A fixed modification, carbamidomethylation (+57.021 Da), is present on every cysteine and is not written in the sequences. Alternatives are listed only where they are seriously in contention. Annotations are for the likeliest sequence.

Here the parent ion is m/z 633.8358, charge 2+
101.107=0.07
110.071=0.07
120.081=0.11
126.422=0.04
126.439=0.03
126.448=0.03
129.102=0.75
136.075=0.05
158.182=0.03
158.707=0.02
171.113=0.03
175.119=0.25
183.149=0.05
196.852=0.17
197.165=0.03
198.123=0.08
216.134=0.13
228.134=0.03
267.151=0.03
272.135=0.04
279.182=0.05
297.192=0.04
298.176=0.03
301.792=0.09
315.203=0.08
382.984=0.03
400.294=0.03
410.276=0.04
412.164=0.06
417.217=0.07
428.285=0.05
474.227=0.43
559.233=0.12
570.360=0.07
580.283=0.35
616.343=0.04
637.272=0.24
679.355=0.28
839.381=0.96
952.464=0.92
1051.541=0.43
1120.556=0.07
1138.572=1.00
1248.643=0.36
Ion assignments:
- y1 +R, 175.12
- y3 +QN, 417.22
- y4 +Y, 580.28
- y5 +V, 679.36
- y6 +C, 839.38
- y7 +L, 952.46
- y8 +V, 1051.54
- y9 +S, 1138.57
- b2 +KS, 216.13
- b3 +V, 315.20
- b4 +L, 428.29
- y2-NH3, 272.14
- y9-H2O, 1120.56
- b2-H2O, 198.12
- b3-H2O, 297.19
- b3-NH3, 298.18
- b4-H2O, 410.28
- a1, 101.11
- a4, 400.29
- Y immonium, 136.08
Ranking:
* KSVLCVYQNR, 99%
Modified residues: only the fixed ones
Elemental formula: C54H91N17O16S
Matched intensity: 63%
Bonds covered: 8 of 9
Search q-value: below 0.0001
From protein: Oxidoreductase (SMACR_07984, A0A8S8ZMN3)
Measured neutral mass: 1265.657 Da
Order not fixed by the main ion series: Q8-N9

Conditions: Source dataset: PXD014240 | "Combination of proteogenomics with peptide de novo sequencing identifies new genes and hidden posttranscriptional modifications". The biological source of the sample is Sordaria macrospora. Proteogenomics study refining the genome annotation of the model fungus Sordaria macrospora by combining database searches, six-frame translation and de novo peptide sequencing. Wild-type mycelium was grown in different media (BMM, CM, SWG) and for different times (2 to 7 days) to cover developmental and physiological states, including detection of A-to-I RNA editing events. Recorded for this sample: strain: R19027 (wild type); genotype: wild type; genome: PRJNA391581; material: mycelium; time: 7 days; medium: BMM liquid medium; method: trypsin digestion, pH 8. Digestion: trypsin.